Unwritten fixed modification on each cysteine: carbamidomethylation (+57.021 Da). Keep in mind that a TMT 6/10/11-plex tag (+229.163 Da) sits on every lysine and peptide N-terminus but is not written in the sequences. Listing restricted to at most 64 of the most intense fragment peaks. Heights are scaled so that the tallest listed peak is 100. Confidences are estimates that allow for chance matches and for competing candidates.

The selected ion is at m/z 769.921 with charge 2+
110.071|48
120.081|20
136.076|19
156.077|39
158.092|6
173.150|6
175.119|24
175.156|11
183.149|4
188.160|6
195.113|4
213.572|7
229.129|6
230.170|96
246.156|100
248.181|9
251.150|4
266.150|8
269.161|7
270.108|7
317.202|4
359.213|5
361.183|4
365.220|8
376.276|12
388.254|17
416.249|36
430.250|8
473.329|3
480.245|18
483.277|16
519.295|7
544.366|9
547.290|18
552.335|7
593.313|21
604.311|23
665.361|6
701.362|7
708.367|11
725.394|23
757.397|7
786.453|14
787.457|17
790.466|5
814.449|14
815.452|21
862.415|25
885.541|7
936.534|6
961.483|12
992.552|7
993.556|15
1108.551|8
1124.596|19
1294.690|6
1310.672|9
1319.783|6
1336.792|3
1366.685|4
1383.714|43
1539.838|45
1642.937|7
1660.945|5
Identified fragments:
y2	246.156
intact tag	230.170
b1	416.249
y1	175.119
y7	725.394
b3	604.311
b2	547.290
internal PPAVN(+0.98)	480.245
a1	388.254
a5	786.453
b5	814.449
y7-NH3	708.367
internal GPIP	365.220
internal PPA	266.150
b4	701.362
a2	519.295
y10	992.552
y1-NH3	158.092
y2-NH3	229.129
y3	361.183
Putative IDs:
* WMGPIPPAVN(+0.98)AR, near certain
Elemental formula: C68[13C]4H112N17[15N]O17S; Calculated mass: 1537.8278 Da; Intensity explained: 45%; Bond coverage: 8 of 11; Organism: Homo sapiens

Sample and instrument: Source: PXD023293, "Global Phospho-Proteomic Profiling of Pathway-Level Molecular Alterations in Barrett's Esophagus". The specimen is from Homo sapiens. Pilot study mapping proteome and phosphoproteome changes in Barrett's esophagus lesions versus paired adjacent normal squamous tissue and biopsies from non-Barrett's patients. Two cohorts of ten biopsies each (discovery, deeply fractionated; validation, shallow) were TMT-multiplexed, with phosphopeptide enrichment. Sample conditions: material: esophageal biopsy; multiplexed: Barrett's esophagus, paired adjacent normal and non-Barrett's control biopsies. Proteolysis: trypsin. Spectrometer: Q Exactive HF-X. Fragment peaks have been charge-reduced to 1+ wherever their charge could be determined.